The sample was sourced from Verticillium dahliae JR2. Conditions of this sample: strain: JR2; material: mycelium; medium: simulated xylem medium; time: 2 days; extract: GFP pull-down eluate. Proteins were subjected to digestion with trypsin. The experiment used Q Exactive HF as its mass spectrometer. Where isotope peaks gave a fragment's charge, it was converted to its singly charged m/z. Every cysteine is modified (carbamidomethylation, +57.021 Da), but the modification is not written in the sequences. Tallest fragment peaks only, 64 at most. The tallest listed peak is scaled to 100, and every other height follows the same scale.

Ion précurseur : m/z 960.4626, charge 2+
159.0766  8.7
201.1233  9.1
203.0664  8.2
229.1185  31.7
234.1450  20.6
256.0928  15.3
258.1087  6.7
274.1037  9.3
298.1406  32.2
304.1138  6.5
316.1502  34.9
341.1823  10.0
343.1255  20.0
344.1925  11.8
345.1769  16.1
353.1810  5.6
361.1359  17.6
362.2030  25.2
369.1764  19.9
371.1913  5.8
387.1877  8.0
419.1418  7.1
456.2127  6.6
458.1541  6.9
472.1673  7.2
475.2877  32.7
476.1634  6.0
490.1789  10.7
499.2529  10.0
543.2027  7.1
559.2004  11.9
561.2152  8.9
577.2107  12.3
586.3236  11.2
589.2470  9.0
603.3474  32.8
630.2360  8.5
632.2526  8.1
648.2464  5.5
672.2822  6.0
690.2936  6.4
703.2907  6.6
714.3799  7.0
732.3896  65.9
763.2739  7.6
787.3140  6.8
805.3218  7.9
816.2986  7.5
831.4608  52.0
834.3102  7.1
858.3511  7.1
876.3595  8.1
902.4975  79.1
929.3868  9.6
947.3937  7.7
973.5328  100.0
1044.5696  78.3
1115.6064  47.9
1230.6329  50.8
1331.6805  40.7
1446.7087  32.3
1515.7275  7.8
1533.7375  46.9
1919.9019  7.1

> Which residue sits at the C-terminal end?
The residue is lysine (K).

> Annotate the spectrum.
234.1450 is y2 +SK | 362.2030 is y3 +Q | 475.2877 is y4 +L | 603.3474 is y5 +Q | 732.3896 is y6 +E | 831.4608 is y7 +V | 902.4975 is y8 +A | 973.5328 is y9 +A | 1044.5696 is y10 +A | 1115.6064 is y11 +A | 1230.6329 is y12 +D | 1331.6805 is y13 +T | 1446.7087 is y14 +D | 1533.7375 is y15 +S | 229.1185 is b2 +ID | 316.1502 is b3 +S | 387.1877 is b4 +A | 589.2470 is b6 +SD | 690.2936 is b7 +T | 805.3218 is b8 +D | 876.3595 is b9 +A | 947.3937 is b10 +A | 344.1925 is y3-H2O | 345.1769 is y3-NH3 | 586.3236 is y5-NH3 | 714.3799 is y6-H2O | 1515.7275 is y15-H2O | 298.1406 is b3-H2O | 369.1764 is b4-H2O | 456.2127 is b5-H2O | 672.2822 is b7-H2O | 787.3140 is b8-H2O | 858.3511 is b9-H2O | 929.3868 is b10-H2O | 201.1233 is a2 | 159.0766 is int. SA | 203.0664 is int. DS | 256.0928 is int. DSA-H2O | 258.1087 is int. EQ | 274.1037 is int. DSA | 304.1138 is int. SDT | 353.1810 is int. EQL-H2O | 361.1359 is int. DSAS | 371.1913 is int. EQL | 419.1418 is int. SDTD | 499.2529 is int. EQLQ

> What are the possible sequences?
IDSASDTDAAAAVEQLQSK - near certain, 99%

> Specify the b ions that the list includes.
b2, b3, b4, b6, b7, b8, b9 and b10.

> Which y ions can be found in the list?
y2, y3, y4, y5, y6, y7, y8, y9, y10, y11, y12, y13, y14 and y15.